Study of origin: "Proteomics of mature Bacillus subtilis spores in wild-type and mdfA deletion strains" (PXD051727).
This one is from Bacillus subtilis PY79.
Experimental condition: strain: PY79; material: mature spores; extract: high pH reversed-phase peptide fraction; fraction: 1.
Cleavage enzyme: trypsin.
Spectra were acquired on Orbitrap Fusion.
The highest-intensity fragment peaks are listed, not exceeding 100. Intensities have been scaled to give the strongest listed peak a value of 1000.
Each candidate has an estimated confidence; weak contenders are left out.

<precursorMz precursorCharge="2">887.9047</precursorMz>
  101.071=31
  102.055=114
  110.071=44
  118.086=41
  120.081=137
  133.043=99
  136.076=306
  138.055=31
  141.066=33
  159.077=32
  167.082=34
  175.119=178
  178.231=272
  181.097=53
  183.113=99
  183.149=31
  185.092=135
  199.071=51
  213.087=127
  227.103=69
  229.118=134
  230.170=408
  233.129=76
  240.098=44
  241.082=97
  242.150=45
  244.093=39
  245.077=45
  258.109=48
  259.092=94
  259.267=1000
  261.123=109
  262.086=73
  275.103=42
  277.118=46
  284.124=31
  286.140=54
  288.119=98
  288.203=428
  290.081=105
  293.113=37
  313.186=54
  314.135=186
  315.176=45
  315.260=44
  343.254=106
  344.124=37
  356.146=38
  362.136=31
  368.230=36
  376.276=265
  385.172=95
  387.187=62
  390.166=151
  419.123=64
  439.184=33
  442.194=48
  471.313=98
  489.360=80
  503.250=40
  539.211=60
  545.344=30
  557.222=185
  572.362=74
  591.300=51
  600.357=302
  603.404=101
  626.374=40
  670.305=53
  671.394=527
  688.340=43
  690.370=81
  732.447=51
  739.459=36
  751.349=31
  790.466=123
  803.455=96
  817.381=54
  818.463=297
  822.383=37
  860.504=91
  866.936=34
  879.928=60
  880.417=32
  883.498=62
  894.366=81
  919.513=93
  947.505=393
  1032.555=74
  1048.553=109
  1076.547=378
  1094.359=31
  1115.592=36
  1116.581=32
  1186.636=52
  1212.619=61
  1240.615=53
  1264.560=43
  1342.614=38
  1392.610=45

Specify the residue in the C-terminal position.
It is valine (V).

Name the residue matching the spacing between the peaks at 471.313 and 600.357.
A residue mass of 129.043, that of glutamate (E), matches the observed gap of 129.044.

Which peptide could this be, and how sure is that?
[TMT6plex]-LQEAFEEYC[Carbamidomethyl]EEV
Match confidence: firm

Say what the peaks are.
imm Q at 101.071, imm E at 102.055, y1 at 118.086, imm F at 120.081, imm C(cam) at 133.043, imm Y at 136.076, y2-18 at 229.118, cleaved tag at 230.170, a1 at 315.260, b1 at 343.254, internal-C[Carbamidomethyl]EE at 419.123, b2 at 471.313, a3 at 572.362, b3 at 600.357, b4 at 671.394, a5 at 790.466, b5 at 818.463, a6 at 919.513, b6 at 947.505, a7 at 1048.553, b7 at 1076.547

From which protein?
Bacilliredoxin BrxB (brxB, P54534), residues 134 to 145.